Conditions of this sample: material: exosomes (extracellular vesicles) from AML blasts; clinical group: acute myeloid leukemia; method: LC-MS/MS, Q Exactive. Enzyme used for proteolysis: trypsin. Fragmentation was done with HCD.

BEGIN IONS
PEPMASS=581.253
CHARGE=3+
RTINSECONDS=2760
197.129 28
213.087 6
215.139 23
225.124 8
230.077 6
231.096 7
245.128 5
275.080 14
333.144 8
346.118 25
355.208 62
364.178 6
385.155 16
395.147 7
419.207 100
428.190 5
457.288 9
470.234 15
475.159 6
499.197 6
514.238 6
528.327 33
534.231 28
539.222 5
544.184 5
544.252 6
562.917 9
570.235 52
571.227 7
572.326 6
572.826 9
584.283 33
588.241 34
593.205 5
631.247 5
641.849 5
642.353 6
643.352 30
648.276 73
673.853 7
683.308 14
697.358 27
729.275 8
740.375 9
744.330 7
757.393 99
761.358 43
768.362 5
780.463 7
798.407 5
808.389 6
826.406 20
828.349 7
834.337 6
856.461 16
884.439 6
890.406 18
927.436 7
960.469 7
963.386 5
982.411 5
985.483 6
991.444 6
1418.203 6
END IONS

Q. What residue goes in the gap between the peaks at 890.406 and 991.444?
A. The residue mass of threonine (T) is 101.048, which matches the gap of 101.038.

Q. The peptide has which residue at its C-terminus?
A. Arginine, written R.

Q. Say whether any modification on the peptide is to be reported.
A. Yes, the peptide is modified: carbamidomethylation on C3 and oxidation on M13.

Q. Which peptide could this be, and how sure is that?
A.
1. EIC[Carbamidomethyl]NAYTELNDPM[Oxidation]R 0.99

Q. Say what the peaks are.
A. y3+ +PM[Oxidation]R (419.207); y4+ +D (534.231); y5+ +N (648.276); y6+ +L (761.358); y7+ +E (890.406); y8+ +T (991.444); b5+ (588.241); y3-CH4SO+ (355.208); y4-CH4SO+ (470.234); y5-NH3+ (631.247); y6-CH4SO+ (697.358); y6-NH3+ (744.330); y7-CH4SO+ (826.406); b2-H2O+ (225.124); b3-H2O+ (385.155); b4-H2O+ (499.197); b5-H2O+ (570.235); b7-H2O+ (834.337); b8-H2O+ (963.386); a2+ (215.139); internal DP (213.087); internal ND (230.077); internal TE (231.096); internal C[Carbamidomethyl]N (275.080); internal C[Carbamidomethyl]NA (346.118)

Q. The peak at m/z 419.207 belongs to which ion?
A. m/z 419.207 is due to y3+, that is, the last 3 residues (PMR), charge 1+.

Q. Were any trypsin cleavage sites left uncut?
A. The peptide contains none.

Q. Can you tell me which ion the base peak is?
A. m/z 419.207 corresponds to y3+, i.e. the last 3 residues (PMR), charge 1+.